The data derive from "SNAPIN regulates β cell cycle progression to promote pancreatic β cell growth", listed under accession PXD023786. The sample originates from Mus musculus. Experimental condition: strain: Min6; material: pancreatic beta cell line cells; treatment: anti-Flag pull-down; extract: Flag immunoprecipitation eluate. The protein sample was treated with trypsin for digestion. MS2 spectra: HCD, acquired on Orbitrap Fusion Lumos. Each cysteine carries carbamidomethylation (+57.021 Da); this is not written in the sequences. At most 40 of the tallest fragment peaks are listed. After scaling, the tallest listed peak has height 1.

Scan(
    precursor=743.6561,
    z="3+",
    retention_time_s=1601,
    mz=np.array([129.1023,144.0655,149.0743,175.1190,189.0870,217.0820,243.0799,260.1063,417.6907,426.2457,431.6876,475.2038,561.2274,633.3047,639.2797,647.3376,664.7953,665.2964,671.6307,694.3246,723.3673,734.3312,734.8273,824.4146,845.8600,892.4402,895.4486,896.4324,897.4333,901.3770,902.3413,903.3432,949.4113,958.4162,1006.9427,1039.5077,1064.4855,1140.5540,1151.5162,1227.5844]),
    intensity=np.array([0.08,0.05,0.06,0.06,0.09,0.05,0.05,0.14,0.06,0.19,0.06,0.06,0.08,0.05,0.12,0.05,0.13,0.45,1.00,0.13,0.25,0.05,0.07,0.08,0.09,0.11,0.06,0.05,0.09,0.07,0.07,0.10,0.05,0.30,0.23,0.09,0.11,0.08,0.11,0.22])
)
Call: DTPPQGEESHSGDGSTLETER 0.90
Modified residues: none; Chemical formula: C88H137N27O41; Monoisotopic mass: 2227.9465 Da; Backbone bonds with an ion: 8 of 20; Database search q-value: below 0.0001
Peak labels: y_1 175.1190; a_2 189.0870; b_2 217.0820; y_18+++ 639.2797; y_5 647.3376; y_19+++ 671.6307; y_16++ 845.8600; y_8 892.4402; y_17-NH3++ 901.3770; y_18-H2O++ 949.4113; y_18++ 958.4162; y_19++ 1006.9427; y_10 1064.4855; y_11 1151.5162